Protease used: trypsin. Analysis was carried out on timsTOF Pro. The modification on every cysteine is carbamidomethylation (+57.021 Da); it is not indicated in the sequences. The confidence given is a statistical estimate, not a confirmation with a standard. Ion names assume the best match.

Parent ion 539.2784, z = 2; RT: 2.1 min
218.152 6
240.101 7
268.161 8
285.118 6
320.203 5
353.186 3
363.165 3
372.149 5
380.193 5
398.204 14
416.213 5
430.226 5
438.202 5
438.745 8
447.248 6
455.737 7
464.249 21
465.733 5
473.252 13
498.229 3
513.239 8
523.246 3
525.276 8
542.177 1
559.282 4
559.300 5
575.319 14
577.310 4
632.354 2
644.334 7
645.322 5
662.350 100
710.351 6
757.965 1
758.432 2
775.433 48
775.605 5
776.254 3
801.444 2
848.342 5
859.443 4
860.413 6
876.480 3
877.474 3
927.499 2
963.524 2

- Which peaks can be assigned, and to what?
  y2	218.152
b4-18	285.118
b5-18	398.204
b5	416.213
y4-17	430.226
y8^2	438.745
y9-18^2	473.252
y5	575.319
y6-18	644.334
y6-17	645.322
y6	662.350
y7	775.433
y8-17	859.443
b9	860.413
y8	876.480
y9	963.524

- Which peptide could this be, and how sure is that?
  GGSTISQQTAK
Estimated confidence: 99%

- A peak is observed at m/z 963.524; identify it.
  m/z 963.524 is identified as y9, representing the last 9 residues (STISQQTAK), charge 1+.